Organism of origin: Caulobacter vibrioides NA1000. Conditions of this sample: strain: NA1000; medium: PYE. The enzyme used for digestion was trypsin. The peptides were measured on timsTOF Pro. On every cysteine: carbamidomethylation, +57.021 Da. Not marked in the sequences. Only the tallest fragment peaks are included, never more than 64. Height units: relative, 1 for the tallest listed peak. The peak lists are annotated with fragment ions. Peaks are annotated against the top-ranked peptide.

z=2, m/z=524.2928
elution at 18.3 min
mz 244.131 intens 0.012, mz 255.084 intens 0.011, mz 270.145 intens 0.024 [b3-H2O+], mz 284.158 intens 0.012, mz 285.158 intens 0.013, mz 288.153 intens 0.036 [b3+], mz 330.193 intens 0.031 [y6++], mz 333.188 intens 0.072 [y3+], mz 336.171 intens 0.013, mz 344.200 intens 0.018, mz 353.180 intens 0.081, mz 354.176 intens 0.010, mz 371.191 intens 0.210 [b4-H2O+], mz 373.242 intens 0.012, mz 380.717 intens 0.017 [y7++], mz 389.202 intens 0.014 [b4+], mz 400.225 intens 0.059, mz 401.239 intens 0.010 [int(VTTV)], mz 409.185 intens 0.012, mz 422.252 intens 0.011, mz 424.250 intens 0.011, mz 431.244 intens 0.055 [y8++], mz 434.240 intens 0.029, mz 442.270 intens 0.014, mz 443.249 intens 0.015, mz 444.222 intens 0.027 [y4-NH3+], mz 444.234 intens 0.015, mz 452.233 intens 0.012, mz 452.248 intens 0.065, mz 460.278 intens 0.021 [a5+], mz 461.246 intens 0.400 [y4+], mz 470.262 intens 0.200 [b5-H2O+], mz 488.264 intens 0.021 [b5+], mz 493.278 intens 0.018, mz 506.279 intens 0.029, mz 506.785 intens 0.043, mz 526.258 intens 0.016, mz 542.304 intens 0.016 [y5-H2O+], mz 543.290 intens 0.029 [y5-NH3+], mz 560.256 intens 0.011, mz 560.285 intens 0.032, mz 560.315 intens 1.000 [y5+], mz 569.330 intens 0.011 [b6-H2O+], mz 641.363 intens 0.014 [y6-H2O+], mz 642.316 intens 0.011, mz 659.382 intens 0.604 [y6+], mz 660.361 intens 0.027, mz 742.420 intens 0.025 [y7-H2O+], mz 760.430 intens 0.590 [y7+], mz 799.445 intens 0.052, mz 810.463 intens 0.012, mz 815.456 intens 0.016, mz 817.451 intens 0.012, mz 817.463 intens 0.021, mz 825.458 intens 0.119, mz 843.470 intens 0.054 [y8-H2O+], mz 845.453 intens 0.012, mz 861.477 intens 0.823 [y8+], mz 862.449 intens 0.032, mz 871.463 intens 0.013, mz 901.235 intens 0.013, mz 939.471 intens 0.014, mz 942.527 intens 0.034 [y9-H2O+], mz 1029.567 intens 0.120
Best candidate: SVTTVVQASR (prob. 99%)
Mods: none
Calculated mass: 1046.5720 Da
Error: -0.9 ppm
Bonds covered: 6 of 9
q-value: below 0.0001
Protein match: Aminopeptidase (CCNA_02588, A0A0H3CB14)
Position in protein: 285-294
Taxon: Caulobacter vibrioides
Order not shown by the fragments: S1-V2, A8-R10